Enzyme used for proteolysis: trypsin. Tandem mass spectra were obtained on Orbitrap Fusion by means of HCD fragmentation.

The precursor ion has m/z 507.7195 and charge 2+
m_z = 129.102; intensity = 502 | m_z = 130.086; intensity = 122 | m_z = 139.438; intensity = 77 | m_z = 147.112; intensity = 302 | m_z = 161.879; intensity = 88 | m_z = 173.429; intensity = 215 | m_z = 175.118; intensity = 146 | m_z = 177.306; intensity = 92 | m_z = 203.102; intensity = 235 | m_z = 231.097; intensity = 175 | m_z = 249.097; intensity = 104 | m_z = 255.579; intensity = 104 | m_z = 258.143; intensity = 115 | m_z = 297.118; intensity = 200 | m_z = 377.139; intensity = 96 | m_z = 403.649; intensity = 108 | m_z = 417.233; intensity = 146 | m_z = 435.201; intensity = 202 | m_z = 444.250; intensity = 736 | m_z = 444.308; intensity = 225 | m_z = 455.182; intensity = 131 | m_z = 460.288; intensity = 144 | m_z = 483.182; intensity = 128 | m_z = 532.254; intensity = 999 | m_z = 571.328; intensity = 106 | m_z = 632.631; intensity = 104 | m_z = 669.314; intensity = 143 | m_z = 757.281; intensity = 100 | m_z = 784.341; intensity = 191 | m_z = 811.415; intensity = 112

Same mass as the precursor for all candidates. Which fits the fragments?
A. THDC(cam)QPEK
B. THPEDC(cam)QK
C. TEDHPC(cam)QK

TEDHPC(cam)QK, option C.

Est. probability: 99%
Marked peaks:
532.254,y4
129.102,y1-H2O
147.112,y1
203.102,a2
435.201,y3
784.341,y6
231.097,b2
669.314,y5
483.182,b4
130.086,y1-NH3
258.143,y2-NH3